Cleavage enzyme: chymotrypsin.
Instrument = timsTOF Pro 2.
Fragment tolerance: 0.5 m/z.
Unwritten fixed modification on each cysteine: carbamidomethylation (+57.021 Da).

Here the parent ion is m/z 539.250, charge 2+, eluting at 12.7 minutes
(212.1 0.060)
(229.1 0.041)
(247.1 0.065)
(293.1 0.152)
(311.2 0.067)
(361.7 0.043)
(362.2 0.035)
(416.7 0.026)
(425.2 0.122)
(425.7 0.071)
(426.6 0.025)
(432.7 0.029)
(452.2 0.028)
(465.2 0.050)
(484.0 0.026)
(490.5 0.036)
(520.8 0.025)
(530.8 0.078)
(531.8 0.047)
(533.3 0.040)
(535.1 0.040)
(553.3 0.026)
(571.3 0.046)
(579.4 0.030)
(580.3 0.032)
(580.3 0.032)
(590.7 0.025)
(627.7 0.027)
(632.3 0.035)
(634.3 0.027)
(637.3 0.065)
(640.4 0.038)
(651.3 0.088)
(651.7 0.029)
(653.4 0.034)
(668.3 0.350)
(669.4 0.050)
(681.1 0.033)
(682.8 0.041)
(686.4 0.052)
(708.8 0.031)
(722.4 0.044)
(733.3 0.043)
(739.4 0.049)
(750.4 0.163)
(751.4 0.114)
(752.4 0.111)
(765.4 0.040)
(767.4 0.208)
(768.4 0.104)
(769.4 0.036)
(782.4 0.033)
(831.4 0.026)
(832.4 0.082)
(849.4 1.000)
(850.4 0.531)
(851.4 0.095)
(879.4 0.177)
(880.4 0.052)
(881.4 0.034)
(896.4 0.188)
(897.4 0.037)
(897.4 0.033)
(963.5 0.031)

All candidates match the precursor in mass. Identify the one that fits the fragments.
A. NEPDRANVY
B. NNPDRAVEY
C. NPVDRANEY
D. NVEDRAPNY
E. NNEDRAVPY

Option: B; peptide: NNPDRAVEY.

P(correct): 99%
Peaks accounted for: 212.1 b2-NH3, 229.1 b2, 293.1 y2-H2O, 311.2 y2, 425.2 y7(2+), 580.3 b5-NH3, 637.3 y5, 640.4 a6, 651.3 b6-NH3, 668.3 b6, 669.4 b6 iso1, 739.4 a7, 750.4 b7-NH3, 752.4 y6, 767.4 b7, 768.4 b7 iso1, 831.4 y7-H2O, 832.4 y7-NH3, 849.4 y7, 850.4 y7 iso1, 879.4 b8-NH3, 880.4 b8-NH3 iso1, 896.4 b8, 897.4 b8 iso1, 963.5 y8